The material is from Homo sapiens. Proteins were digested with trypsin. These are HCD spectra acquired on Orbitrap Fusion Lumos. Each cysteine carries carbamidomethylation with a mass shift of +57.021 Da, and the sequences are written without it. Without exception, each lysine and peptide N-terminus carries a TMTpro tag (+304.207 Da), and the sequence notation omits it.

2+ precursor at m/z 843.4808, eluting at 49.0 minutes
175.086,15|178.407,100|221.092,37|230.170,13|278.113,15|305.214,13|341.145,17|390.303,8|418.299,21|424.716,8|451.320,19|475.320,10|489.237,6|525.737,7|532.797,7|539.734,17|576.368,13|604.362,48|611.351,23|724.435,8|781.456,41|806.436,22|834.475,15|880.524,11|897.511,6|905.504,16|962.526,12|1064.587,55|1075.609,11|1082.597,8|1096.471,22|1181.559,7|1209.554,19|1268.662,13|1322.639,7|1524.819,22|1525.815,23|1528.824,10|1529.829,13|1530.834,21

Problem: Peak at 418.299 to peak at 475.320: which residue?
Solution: Delta = 57.021; match: glycine (G) (residue mass 57.021).

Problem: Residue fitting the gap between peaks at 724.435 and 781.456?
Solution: A difference of 57.021 is observed; it matches glycine (G), residue mass 57.021.

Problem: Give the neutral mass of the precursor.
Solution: By the relation M = (m/z − 1.00728) × 2, M is 1684.947 Da.

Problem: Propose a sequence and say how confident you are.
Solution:
* LGEW(+15.99)VGLCK | fairly high, 90%

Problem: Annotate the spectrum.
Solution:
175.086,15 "none"|178.407,100 "none"|221.092,37 "none"|230.170,13 "none"|278.113,15 "none"|305.214,13 "tag ion"|341.145,17 "none"|390.303,8 "a1"|418.299,21 "b1"|424.716,8 "none"|451.320,19 "y1"|475.320,10 "b2"|489.237,6 "none"|525.737,7 "none"|532.797,7 "none"|539.734,17 "none"|576.368,13 "a3"|604.362,48 "b3"|611.351,23 "y2"|724.435,8 "y3"|781.456,41 "y4"|806.436,22 "b4"|834.475,15 "prec-H2O++"|880.524,11 "y5"|897.511,6 "none"|905.504,16 "b5"|962.526,12 "b6"|1064.587,55 "none"|1075.609,11 "b7"|1082.597,8 "y6"|1096.471,22 "none"|1181.559,7 "none"|1209.554,19 "none"|1268.662,13 "y8"|1322.639,7 "none"|1524.819,22 "none"|1525.815,23 "none"|1528.824,10 "none"|1529.829,13 "none"|1530.834,21 "none"

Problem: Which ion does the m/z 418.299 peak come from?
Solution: m/z 418.299 is labelled b1, which refers to the first residue (L), charge 1+.

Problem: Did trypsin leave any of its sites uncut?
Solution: There are none.